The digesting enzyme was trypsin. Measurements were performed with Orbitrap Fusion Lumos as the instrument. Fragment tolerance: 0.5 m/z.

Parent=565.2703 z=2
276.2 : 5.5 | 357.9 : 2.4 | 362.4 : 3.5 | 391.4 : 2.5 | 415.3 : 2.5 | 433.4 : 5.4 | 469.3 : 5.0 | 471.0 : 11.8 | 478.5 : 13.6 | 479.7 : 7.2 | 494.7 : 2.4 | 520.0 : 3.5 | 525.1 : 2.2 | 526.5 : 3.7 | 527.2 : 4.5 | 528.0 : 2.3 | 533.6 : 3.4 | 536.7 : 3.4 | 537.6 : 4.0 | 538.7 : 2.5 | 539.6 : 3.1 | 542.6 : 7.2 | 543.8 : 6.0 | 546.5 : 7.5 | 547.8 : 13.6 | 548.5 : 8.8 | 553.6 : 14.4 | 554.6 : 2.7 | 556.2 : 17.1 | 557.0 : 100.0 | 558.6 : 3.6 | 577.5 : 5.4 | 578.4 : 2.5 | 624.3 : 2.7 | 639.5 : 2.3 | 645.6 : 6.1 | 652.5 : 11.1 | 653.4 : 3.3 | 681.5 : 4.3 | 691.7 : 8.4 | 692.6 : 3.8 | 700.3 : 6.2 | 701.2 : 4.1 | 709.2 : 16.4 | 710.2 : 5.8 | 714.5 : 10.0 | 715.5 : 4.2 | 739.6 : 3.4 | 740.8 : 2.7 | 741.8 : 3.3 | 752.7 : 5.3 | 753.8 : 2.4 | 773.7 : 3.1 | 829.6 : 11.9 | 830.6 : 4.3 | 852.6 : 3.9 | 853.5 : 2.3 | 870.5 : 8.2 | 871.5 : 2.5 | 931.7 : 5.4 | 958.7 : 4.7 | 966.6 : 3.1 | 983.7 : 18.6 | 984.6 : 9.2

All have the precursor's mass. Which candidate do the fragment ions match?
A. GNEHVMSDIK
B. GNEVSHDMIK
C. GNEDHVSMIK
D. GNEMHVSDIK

GNEDHVSMIK, choice C. Matching the b and y ions to the spectrum gives 9 for A, 10 for B, 15 for C and 7 for D.

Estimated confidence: 99%
Annotated peaks:
m/z 391.4: y3+
m/z 471.0: y8-H2O++
m/z 478.5: y4+
m/z 556.2: parent-H2O++
m/z 577.5: y5+
m/z 578.4: y5+ iso1
m/z 652.5: b6+
m/z 653.4: b6+ iso1
m/z 714.5: y6+
m/z 715.5: y6+ iso1
m/z 739.6: b7+
m/z 829.6: y7+
m/z 830.6: y7+ iso1
m/z 870.5: b8+
m/z 871.5: b8+ iso1
m/z 958.7: y8+
m/z 966.6: b9-NH3+
m/z 983.7: b9+
m/z 984.6: b9+ iso1